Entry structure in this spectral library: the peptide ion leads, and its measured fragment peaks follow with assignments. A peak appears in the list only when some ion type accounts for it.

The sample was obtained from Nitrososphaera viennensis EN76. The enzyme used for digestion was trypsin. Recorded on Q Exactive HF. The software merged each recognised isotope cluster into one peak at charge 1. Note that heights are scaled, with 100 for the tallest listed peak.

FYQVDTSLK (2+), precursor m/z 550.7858
84.045	19	imm Q-NH3
84.081	6	imm K-NH3
86.097	100	imm L/I
101.071	22	imm Q
120.081	86	imm F
129.102	13	y1-H2O
130.086	5	y1-NH3
136.076	75	imm Y
147.113	10	y1
173.128	21	internal SL-CO
183.113	5	internal SL-H2O
200.139	3	internal QV-CO
201.123	7	internal SL
228.135	5	internal QV
260.197	5	y2
283.144	81	a2
292.130	8	internal YQ
311.139	12	b2
347.228	10	y3
439.198	6	b3
448.276	21	y4
563.303	23	y5
662.372	39	y6
772.419	20	y7-H2O
773.405	46	y7-NH3
790.430	47	y7
953.493	17	y8
P(correct): 0.99